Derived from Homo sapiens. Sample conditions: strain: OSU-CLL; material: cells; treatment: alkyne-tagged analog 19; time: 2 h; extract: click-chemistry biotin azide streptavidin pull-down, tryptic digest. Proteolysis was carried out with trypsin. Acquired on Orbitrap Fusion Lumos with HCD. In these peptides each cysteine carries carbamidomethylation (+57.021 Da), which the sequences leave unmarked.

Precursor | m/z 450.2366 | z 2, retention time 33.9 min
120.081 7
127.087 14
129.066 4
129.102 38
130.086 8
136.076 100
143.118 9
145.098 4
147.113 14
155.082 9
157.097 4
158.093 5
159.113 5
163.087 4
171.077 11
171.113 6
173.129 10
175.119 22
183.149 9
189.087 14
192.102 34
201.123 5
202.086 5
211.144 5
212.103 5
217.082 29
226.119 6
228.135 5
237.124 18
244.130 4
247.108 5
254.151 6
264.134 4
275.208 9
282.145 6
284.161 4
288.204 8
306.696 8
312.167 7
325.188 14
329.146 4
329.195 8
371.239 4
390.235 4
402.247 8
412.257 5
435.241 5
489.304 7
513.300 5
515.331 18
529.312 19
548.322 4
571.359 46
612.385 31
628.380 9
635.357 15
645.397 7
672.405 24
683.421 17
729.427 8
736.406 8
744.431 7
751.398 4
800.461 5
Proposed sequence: YTSLM(+15.99)LR [99%]
Modifications: oxidation on M5 | Chemical formula: C39H66N10O12S | Monoisotopic mass: 898.4582 Da | Error: +0.5 ppm | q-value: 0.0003 | Protein match: WD repeat-containing protein 1 (WDR1, O75083) | Protein positions: 390-396 | Protein's organism: Homo sapiens | Order not fixed by the main ion series: none
Ions assigned: imm Y 136.076, y1-NH3 158.093, y1 175.119, a2 237.124, b2-H2O 247.108, y2 288.204, y3-CH4SO 371.239, y3 435.241, y4 548.322, y5-CH4SO 571.359, y5 635.357, y6-CH4SO 672.405, y6 736.406